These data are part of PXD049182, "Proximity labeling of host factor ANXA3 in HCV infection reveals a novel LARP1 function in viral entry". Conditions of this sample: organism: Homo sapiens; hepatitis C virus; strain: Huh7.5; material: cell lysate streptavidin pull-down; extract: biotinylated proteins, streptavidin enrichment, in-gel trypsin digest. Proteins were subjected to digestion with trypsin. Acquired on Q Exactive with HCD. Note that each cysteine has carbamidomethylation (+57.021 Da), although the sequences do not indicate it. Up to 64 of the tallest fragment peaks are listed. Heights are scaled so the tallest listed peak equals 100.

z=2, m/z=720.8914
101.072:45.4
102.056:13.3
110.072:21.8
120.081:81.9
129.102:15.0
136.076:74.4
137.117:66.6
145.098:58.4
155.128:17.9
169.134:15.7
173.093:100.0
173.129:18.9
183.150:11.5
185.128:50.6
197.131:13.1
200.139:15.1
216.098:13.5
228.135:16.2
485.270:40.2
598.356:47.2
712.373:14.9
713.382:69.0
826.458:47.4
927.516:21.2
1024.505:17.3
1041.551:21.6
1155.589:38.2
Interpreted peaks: 145.098 a2 | 173.093 b2 | 185.128 y1 | 200.139 internal-LN-CO | 216.098 internal-NT | 228.135 internal-LN | 485.270 y4 | 598.356 y5 | 712.373 precursor-NH3²⁺ | 713.382 y6 | 826.458 y7 | 927.516 y8 | 1041.551 y9 | 1155.589 y10
Hits:
  TALNNTLDLSNVR(+10) (high, 99%)
Modifications: a heavy SILAC label on R13
Elemental formula: C53[13C]6H103N15[15N]4O22
Mass error: +5.2 ppm
Cleavages seen: 9 of 12
Measured neutral mass: 1439.768 Da
Stretches of unproven order: T1-A2, S10-V12